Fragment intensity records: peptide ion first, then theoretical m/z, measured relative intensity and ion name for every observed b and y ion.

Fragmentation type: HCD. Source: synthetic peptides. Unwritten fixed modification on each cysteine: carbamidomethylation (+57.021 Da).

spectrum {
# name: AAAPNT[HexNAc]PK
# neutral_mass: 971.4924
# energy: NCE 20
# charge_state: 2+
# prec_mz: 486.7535
143.081:54 b2,
147.113:19 y1,
214.119:50 b3,
380.198:70 y5++,
415.716:64 y6++,
451.235:3 y7++,
548.293:5 y3,
759.388:100 y5,
830.425:37 y6
}

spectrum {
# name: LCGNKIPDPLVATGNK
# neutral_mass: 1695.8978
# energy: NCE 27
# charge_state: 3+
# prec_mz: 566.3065
147.113:10 y1,
261.156:7 y2,
274.122:43 b2,
295.169:3 y6++,
318.177:9 y3,
331.143:4 b3,
343.686:5 b6++,
392.213:6 b7++,
400.237:92 y8++,
419.225:22 y4,
445.186:5 b4,
449.726:28 b8++,
457.751:2 y9++,
490.262:71 y5,
498.253:39 b9++,
506.277:37 y10++,
554.795:20 b10++,
562.819:3 y11++,
573.281:38 b5,
589.330:100 y6,
604.329:6 b11++,
626.867:3 y12++,
639.847:2 b12++,
686.365:67 b6,
702.414:18 y7,
712.399:53 y14++,
783.418:6 b7,
792.414:47 y15++,
799.467:84 y8,
898.445:39 b8,
914.494:9 y9,
995.498:6 b9,
1011.547:69 y10,
1108.582:6 b10,
1124.631:5 y11
}

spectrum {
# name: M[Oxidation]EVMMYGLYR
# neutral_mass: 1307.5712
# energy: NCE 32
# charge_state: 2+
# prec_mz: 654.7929
175.119:11 y1,
277.085:37 b2,
338.182:4 y2,
376.154:45 b3,
507.194:6 b4,
508.288:18 y4,
671.351:38 y5,
802.392:47 y6,
933.432:100 y7,
1032.500:58 y8,
1161.543:10 y9
}

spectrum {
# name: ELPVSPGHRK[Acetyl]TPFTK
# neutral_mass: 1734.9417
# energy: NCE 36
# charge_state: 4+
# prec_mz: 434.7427
147.113:51 y1,
243.134:11 b2,
246.644:4 y4++,
248.160:62 y2,
352.870:5 y8+++,
395.229:20 y3,
404.228:35 y10+++,
433.239:14 y11+++,
439.255:3 b4,
492.282:49 y4,
526.287:5 b5,
528.801:18 y8++,
557.312:44 y9++,
593.329:4 y5,
605.838:100 y10++,
649.354:99 y11++,
698.888:29 y12++,
763.435:3 y6,
919.536:3 y7,
1113.616:10 y9
}

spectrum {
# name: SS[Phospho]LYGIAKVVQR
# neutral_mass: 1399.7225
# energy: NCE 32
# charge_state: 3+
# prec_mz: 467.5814
175.119:14 y1,
251.161:2 y4++,
255.038:5 b2,
303.178:12 y2,
315.208:10 y5++,
350.727:21 y6++,
402.246:47 y3,
407.269:10 y7++,
435.780:75 y8++,
501.314:71 y4,
517.311:100 y9++,
573.853:10 y10++,
629.409:39 y5,
657.352:2 y11++,
700.446:62 y6,
813.531:8 y7,
870.552:26 y8,
1033.615:4 y9
}

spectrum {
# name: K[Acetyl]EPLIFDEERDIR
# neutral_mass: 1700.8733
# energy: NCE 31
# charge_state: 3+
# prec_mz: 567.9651
175.119:3 y1,
288.203:43 y2,
300.155:12 b2,
344.690:1 y5++,
409.212:3 y6++,
466.725:1 y7++,
540.259:5 y8++,
596.801:10 y9++,
653.344:7 y10++,
701.870:100 y11++,
766.391:5 y12++,
817.416:1 y6
}

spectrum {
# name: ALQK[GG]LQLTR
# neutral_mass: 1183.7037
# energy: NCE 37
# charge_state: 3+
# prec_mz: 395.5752
175.119:78 y1,
185.128:29 b2,
276.167:58 y2,
313.187:9 b3,
389.251:99 y3,
517.309:100 y4,
555.325:4 b4,
630.393:93 y5,
872.531:14 y6
}

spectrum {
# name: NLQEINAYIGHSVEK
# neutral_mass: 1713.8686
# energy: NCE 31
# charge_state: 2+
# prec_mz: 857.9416
147.113:11 y1,
228.134:30 b2,
276.155:10 y2,
356.193:44 b3,
375.224:6 y3,
462.256:22 y4,
485.235:58 b4,
559.285:3 y10++,
598.320:9 b5,
599.315:18 y5,
615.828:2 y11++,
656.336:64 y6,
680.349:2 y12++,
712.362:2 b6,
744.378:23 y13++,
769.420:37 y7,
783.400:13 b7,
800.920:7 y14++,
932.484:44 y8,
946.463:2 b8,
1003.521:42 y9,
1117.564:100 y10,
1230.648:54 y11,
1253.627:3 b11,
1340.659:3 b12,
1359.690:44 y12,
1487.749:17 y13,
1568.770:2 b14
}